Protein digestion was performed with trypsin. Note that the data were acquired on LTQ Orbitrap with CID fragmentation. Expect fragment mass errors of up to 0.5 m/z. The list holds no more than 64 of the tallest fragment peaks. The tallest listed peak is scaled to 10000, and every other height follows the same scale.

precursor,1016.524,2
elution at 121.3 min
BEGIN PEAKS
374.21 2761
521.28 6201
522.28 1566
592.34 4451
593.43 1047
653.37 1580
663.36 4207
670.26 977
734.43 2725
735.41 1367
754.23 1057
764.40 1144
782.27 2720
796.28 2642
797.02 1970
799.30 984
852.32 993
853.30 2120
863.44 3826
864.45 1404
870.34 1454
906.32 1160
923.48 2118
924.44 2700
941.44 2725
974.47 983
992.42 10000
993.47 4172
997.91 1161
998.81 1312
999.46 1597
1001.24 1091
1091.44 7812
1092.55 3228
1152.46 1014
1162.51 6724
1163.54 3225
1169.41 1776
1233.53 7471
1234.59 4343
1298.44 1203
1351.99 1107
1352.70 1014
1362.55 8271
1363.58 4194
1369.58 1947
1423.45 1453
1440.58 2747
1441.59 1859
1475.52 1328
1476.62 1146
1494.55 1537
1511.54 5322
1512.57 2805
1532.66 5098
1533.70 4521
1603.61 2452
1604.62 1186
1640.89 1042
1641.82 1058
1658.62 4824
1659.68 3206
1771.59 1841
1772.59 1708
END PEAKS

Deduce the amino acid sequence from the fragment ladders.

The precursor, m/z 1016.524 with charge state 2+, has neutral mass 2031.033 Da.

We read the y series from the C-terminus, starting from water plus a proton (19.018):
y 374.21: +355.19 = an unread stretch
y 521.28: +147.07 = F
y 592.34: +71.06 = A
y 663.36: +71.02 = A
y 734.43: +71.07 = A
y 863.44: +129.01 = E
y 992.42: +128.98 = E
y 1091.44: +99.02 = V
y 1162.51: +71.07 = A
y 1233.53: +71.02 = A
y 1362.55: +129.02 = E
y 1475.52: +112.97 = L/I
y 1532.66: +57.14 = G
y 1603.61: +70.95 = A
From: last y ion; to: whole peptide (MH+); difference: 428.43 = an unread stretch

b ions read from the N-terminal end; the starting point is a proton (1.007):
b 670.26: +669.25 = an unread stretch
b 799.30: +129.04 = E
b 870.34: +71.04 = A
b 941.44: +71.10 = A
b 1169.41: +227.97 = a gap consistent with D + L/I, or E + V, or M + P, or N + N
b 1298.44: +129.03 = E
b 1369.58: +71.14 = A
b 1440.58: +71.00 = A
b 1511.54: +70.96 = A
b 1658.62: +147.08 = F
b 1771.59: +112.97 = L/I
The gap from the last b ion to the whole peptide (MH+, less water) is 242.44, which corresponds to a gap consistent with E + L/I, or K/Q + N

From these steps alone: <gap 428.43>AGLEAAVEEAAAFL<gap 242.44>. L is written for L/I.

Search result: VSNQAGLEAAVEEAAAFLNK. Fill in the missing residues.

VSNQ weighs 428.202, for the gap of 428.43.
NK weighs 242.138, for the gap of 242.44.
Whole peptide: calculated 2031.027 Da, measured 2031.033.

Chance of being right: 99%
Fragment matches:
374.21 → y_3
521.28 → y_4
592.34 → y_5
663.36 → y_6
734.43 → y_7
863.44 → y_8
992.42 → y_9
1091.44 → y_10
1162.51 → y_11
1233.53 → y_12
1362.55 → y_13
1475.52 → y_14
1532.66 → y_15
1603.61 → y_16
670.26 → b_7
799.30 → b_8
870.34 → b_9
941.44 → b_10
1169.41 → b_12
1298.44 → b_13
1369.58 → b_14
1440.58 → b_15
1511.54 → b_16
1658.62 → b_17
1771.59 → b_18
974.47 → y_9-H2O
653.37 → b_7-NH3
782.27 → b_8-NH3
852.32 → b_9-H2O
853.30 → b_9-NH3
924.44 → b_10-NH3
1152.46 → b_12-NH3
1423.45 → b_15-NH3
1494.55 → b_16-NH3
923.48 → y_18²⁺ or b_10-H2O
522.28 → y_4 isotope
593.43 → y_5 isotope
735.41 → y_7 isotope
864.45 → y_8 isotope
993.47 → y_9 isotope
1092.55 → y_10 isotope
1163.54 → y_11 isotope
1234.59 → y_12 isotope
1363.58 → y_13 isotope
1441.59 → b_15 isotope
1476.62 → y_14 isotope
1512.57 → b_16 isotope
1533.70 → y_15 isotope
1604.62 → y_16 isotope
1659.68 → b_17 isotope
1772.59 → b_18 isotope